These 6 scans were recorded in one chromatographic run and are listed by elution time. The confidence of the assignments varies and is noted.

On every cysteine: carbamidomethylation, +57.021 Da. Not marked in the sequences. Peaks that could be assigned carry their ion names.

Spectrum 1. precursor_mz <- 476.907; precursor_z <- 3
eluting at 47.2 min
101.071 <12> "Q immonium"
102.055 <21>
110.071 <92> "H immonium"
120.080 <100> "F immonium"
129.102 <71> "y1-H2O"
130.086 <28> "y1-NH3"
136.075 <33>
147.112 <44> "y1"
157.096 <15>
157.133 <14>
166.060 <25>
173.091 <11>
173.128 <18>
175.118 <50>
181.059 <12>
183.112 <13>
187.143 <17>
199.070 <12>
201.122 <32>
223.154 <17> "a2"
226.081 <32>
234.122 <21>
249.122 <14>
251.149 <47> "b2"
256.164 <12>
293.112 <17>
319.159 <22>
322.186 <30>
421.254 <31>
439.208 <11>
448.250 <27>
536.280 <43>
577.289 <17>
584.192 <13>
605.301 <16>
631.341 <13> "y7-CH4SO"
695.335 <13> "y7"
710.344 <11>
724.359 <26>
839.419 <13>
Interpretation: LHFQAHSM[Oxidation]GLGSK
Est. probability: 0.65
Not ruled out: something unlisted 0.35
Neutral mass: 1427.699 Da

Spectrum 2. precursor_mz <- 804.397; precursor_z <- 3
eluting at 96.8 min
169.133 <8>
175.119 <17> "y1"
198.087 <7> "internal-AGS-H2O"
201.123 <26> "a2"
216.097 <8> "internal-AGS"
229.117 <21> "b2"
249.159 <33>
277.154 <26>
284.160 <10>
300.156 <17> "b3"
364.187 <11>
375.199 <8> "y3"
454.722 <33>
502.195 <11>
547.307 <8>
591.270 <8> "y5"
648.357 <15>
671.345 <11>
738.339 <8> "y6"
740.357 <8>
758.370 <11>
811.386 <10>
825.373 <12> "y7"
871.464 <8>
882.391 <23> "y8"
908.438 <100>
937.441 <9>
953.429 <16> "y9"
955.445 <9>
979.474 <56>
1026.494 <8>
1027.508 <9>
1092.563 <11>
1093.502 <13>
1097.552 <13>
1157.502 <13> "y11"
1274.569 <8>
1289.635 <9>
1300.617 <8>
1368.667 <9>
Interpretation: DIAITSDKPAAAVGM[Oxidation]AGSFTDAER at M+1
Est. probability: 0.90
Mods: oxidation on M15; Neutral mass: 2410.169 Da (M+1 peak)

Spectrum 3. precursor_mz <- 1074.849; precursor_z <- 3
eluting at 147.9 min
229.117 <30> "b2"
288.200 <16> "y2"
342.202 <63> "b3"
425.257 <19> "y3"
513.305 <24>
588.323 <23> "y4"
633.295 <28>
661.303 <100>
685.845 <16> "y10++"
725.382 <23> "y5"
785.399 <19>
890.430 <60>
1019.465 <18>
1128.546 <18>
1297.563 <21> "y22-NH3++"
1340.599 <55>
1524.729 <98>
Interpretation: DILVGLSHLESADAGEEDLEQQFHYHLR at M+1
Est. probability: 0.75
Not ruled out: DILVGLSHLESADAGEEDLEQ[Deamidated]QFHYHLR 0.10; DILVGLSHLESADAGEEDLEQQ[Deamidated]FHYHLR 0.05
A deamidated peptide is hard to tell from a heavier isotope of the unmodified one.
Neutral mass: 3221.525 Da (M+1 peak)

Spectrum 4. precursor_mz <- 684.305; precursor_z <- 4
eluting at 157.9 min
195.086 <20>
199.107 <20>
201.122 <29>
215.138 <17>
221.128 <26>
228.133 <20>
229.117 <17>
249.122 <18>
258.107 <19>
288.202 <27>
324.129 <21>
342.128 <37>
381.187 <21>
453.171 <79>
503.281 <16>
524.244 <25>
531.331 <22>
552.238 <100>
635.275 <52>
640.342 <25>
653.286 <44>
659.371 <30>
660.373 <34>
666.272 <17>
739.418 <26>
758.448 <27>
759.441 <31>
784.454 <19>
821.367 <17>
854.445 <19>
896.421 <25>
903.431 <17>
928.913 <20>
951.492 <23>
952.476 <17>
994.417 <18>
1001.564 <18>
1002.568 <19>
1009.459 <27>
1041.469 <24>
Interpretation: unidentified
Neutral mass: 2733.191 Da

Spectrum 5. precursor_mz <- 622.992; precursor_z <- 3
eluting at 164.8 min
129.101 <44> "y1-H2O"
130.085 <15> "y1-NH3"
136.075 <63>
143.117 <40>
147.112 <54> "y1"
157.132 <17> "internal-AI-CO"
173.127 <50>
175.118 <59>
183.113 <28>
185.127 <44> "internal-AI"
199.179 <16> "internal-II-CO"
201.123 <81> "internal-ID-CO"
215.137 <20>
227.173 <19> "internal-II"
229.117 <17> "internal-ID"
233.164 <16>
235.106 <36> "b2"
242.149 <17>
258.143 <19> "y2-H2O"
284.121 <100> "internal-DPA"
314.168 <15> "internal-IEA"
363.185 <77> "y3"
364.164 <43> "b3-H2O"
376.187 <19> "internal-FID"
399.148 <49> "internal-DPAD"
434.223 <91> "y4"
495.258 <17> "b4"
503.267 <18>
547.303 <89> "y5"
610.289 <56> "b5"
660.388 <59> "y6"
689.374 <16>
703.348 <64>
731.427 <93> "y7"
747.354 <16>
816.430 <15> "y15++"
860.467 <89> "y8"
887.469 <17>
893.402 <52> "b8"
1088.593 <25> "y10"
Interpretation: FSFIDPADIEAIIASEK at M+1
Est. probability: 0.99
Mods: none; Neutral mass: 1865.954 Da (M+1 peak)

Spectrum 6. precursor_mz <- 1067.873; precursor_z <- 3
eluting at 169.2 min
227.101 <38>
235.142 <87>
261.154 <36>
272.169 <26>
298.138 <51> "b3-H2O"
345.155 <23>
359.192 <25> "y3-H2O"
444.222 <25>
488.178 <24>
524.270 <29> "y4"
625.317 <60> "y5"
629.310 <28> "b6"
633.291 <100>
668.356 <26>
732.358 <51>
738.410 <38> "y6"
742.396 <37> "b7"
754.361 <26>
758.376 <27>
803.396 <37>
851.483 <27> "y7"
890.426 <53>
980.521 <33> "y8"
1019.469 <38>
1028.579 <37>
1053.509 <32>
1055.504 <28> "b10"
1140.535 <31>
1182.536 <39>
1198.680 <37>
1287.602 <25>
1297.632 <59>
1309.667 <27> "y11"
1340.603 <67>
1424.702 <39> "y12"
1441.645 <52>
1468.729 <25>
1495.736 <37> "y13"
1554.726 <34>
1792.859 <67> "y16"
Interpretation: VTDLAELPSEILGAPEAADTDLEILTFETK
Est. probability: 0.90
Mods: none; Neutral mass: 3200.597 Da

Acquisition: Taxonomy: Mus musculus. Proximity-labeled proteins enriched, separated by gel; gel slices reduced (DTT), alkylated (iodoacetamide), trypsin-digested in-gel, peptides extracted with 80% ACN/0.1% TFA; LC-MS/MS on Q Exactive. Conditions of this sample: treatment: proximity labeling with Lamp1 bait. Proteolytic enzyme: trypsin. Instrument: Q Exactive; fragmentation: HCD.